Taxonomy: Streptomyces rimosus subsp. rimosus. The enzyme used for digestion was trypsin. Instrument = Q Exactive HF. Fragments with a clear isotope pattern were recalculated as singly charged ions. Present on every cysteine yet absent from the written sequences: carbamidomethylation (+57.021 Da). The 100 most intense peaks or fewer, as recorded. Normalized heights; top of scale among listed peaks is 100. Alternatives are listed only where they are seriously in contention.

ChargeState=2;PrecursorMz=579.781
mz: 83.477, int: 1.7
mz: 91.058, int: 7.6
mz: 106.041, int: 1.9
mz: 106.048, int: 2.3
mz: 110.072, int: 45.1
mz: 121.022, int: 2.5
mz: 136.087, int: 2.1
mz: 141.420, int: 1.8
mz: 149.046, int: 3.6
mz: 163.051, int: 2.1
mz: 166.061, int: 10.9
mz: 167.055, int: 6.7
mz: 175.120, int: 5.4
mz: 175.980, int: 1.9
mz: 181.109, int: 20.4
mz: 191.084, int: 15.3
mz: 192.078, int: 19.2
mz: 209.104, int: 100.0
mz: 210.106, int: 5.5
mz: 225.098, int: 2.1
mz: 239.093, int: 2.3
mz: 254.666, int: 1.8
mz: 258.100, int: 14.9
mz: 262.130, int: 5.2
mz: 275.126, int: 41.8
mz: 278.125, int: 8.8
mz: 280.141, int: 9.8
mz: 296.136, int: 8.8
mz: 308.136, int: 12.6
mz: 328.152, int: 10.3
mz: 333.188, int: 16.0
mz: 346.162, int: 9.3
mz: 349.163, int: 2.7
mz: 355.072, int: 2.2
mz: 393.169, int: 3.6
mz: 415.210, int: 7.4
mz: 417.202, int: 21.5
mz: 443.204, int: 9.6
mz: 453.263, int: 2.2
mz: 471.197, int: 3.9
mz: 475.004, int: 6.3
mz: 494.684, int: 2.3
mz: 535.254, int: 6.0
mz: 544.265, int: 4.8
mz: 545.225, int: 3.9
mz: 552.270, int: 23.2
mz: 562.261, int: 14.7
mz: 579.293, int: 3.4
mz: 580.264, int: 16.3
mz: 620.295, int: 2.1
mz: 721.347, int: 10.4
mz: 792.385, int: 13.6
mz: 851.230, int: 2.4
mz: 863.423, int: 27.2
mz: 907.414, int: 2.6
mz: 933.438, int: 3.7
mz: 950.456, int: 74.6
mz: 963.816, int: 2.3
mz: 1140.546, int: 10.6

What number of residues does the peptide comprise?
Residue count: 12.

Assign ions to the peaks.
175.12 is y1 +R, 333.19 is y3 +SA, 620.30 is y6 +TAD, 721.35 is y7 +T, 792.39 is y8 +A, 863.42 is y9 +A, 950.46 is y10 +S, 544.27 is y11^2 +H, 209.10 is b2 +AH, 296.14 is b3 +S, 933.44 is y10-17, 535.25 is y11-18^2, 278.13 is b3-18, 349.16 is b4-18, 181.11 is a2, 225.10 is int HS, 110.07 is H immonium, 210.11 is b2 iso1

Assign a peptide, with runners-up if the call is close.
1. AHSAATTADSAR: 0.99